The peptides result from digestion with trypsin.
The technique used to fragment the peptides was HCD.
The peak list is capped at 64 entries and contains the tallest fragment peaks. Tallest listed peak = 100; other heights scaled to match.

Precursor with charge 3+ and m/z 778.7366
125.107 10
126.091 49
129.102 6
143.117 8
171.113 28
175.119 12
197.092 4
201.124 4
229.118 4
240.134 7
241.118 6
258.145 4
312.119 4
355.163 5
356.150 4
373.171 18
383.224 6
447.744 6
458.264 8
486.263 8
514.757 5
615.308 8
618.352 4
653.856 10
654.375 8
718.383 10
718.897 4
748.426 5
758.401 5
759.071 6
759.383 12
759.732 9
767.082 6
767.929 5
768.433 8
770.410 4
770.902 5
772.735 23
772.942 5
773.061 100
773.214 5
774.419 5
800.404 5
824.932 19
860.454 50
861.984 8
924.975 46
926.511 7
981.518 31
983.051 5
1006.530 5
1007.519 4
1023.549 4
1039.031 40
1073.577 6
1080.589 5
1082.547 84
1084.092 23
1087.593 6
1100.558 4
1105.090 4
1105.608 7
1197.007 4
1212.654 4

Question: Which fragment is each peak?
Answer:
y1 175.119
y6^2+ 383.224
y7^2+ 447.744
y10^2+ 618.352
y11^2+ 653.856
y12^2+ 718.383
y14^2+ 824.932
y15^2+ 860.454
y16^2+ 924.975
y17^2+ 981.518
y18^2+ 1039.031
y19^2+ 1082.547
b1 171.113
b2 258.145
b3 373.171
b4 486.263
b5 615.308
b9^2+ 514.757
b2-H2O 240.134
b2-NH3 241.118
b3-H2O 355.163
b3-NH3 356.150
a1 143.117
a4 458.264
precursor-H2O^3+ 772.735
precursor-NH3^3+ 773.061
int DL-CO 201.124
int DL 229.118

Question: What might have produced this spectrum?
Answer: [+42.0106]-KSDLEANVEALVEESSFLRR
Estimated probability: 99%

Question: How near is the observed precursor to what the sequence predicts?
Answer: Expected m/z 778.7360; deviation +0.7 ppm.